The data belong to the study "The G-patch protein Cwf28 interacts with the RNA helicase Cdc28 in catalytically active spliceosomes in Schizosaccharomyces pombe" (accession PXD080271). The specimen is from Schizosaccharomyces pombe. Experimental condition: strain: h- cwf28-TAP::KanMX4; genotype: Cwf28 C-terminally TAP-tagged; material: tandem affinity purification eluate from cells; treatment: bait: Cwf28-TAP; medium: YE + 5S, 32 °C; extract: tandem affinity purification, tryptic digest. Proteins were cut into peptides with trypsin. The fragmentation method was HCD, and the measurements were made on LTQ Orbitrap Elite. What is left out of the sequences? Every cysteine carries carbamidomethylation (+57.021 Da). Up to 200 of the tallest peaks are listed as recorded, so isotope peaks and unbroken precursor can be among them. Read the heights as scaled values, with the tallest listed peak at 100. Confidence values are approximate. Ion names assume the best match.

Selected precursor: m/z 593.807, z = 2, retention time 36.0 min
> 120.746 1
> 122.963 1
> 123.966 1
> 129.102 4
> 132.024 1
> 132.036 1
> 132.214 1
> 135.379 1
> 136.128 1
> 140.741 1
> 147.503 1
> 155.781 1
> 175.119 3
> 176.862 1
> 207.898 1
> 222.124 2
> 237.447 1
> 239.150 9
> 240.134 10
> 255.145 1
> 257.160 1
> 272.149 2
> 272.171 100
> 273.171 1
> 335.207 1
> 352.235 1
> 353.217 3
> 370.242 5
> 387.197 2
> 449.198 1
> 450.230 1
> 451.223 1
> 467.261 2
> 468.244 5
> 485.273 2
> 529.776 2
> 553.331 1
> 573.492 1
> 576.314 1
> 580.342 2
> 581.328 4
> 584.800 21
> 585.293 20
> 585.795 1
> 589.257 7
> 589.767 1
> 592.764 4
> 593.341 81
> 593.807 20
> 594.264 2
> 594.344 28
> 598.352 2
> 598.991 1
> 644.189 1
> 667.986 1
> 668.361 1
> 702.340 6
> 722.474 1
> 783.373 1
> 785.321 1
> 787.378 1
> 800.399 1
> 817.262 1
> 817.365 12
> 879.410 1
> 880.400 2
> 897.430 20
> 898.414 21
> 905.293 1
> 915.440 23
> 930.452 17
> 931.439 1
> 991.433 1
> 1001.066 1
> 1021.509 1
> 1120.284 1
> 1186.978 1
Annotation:
m/z 175.119: y1
m/z 272.171: y2
m/z 387.197: y3
m/z 589.257: y5
m/z 702.340: y6
m/z 817.365: y7
m/z 930.452: y8
m/z 529.776: y9²⁺
m/z 257.160: b2
m/z 370.242: b3
m/z 485.273: b4
m/z 598.352: b5
m/z 915.440: b8
m/z 255.145: y2-NH3
m/z 239.150: b2-H2O
m/z 240.134: b2-NH3
m/z 352.235: b3-H2O
m/z 353.217: b3-NH3
m/z 467.261: b4-H2O
m/z 468.244: b4-NH3
m/z 580.342: b5-H2O
m/z 581.328: b5-NH3
m/z 668.361: b6-NH3
m/z 897.430: b8-H2O
m/z 898.414: b8-NH3
m/z 584.800: prec-H2O²⁺
m/z 585.293: prec-NH3²⁺
m/z 593.807: prec²⁺
m/z 273.171: y2 M+1
m/z 585.795: prec-NH3²⁺ M+1
Potential peptides:
1) QKIDISDDPR	99%
Modifications: none | Molecular formula: C49H83N15O19 | Backbone bonds with an ion: 8 of 9